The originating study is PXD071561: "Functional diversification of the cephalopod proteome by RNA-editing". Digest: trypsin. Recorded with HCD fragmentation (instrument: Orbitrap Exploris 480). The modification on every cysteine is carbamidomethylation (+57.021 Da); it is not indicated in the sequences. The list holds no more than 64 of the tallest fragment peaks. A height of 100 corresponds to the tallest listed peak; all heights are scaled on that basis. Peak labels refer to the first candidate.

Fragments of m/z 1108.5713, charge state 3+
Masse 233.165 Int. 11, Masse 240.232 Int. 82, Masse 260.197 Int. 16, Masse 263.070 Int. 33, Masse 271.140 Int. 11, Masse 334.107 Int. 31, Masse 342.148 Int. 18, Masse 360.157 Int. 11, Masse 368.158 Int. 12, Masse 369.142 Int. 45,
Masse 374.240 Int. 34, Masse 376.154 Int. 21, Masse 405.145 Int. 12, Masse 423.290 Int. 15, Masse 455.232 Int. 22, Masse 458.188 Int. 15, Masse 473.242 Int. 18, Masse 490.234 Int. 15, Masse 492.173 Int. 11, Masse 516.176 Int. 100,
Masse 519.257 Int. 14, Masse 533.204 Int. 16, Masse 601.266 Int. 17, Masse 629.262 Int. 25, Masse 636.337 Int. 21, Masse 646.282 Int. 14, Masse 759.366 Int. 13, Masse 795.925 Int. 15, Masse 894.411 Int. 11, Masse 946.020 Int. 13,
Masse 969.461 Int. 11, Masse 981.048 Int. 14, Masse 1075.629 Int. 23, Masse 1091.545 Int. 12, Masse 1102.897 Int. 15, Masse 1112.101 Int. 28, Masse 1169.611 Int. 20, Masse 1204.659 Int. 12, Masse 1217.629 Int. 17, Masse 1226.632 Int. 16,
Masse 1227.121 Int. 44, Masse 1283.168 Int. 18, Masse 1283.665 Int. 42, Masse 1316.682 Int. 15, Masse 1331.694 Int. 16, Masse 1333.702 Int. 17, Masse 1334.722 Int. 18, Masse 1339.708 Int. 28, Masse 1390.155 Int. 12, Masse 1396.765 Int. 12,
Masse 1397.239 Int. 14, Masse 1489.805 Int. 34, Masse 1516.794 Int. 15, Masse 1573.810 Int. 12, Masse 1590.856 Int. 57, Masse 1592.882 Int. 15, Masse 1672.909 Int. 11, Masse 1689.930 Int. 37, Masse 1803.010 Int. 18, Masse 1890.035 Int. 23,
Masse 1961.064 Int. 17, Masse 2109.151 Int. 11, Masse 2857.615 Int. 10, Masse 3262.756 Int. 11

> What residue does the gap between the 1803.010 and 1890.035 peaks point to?
The spacing of 87.025 matches serine (S), whose residue mass is 87.032.

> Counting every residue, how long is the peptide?
30 residues long.

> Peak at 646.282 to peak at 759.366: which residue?
The peaks are 113.084 apart, matching leucine or isoleucine (L/I) with residue mass 113.084.

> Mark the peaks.
260.20: y2 | 263.07: internal DM(+15.99) | 271.14: b3 | 334.11: internal ADM(+15.99) | 368.16: b4-H2O | 369.14: b4-NH3 | 374.24: y3 | 376.15: internal DM(+15.99)I | 405.15: internal AADM(+15.99) | 458.19: internal LDDN | 490.23: internal IFDN | 492.17: internal DDNF | 516.18: b5-NH3 | 533.20: b5 | 629.26: b6-NH3 | 636.34: y5 | 646.28: b6 | 759.37: b7 | 795.93: y14^2+ | 969.46: b9-H2O | 981.05: y18^2+ | 1075.63: y9 | 1102.90: precursor-NH3^3+ | 1204.66: y10 | 1217.63: y22-H2O^2+ | 1226.63: y22^2+ | 1283.17: y23^2+ | 1283.67: y23^2+ isotope | 1316.68: y11-NH3 | 1333.70: y11 | 1339.71: y24^2+ | 1489.81: y13 | 1573.81: y14-NH3 | 1590.86: y14 | 1672.91: y15-NH3 | 1689.93: y15 | 1803.01: y16 | 1890.04: y17 | 1961.06: y18

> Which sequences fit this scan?
QAADM(+15.99)ILLDDNFASIVTGVEEGRLIFDNLK
Confidence: 99%

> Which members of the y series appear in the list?
y2, y3, y5, y9, y10, y11, y13, y14, y15, y16, y17, y18, y22, y23 and y24.